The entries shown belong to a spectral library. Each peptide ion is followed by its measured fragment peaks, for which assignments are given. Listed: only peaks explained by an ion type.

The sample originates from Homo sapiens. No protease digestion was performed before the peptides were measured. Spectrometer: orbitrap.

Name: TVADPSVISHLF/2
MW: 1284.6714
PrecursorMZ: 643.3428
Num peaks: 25
110.071 172 imm(H)
120.081 216 imm(F)
157.097 41 int PS-28
173.128 999 a2
185.092 65 int PS
201.123 296 b2
223.156 32 int HL-28
225.098 97 int SH
251.151 83 int HL
266.150 39 int PSV-18
272.161 28 b3
284.161 44 int PSV
320.172 25 int ISH-18
338.182 125 int ISH
397.244 31 int PSVI
416.230 87 y3
451.266 27 int ISHL
484.276 25 int PSVIS
503.261 85 y4
616.345 44 y5
621.336 129 int PSVISH
715.414 29 y6
802.446 38 y7
899.498 118 y8
1085.563 31 y10
Reliability: 99%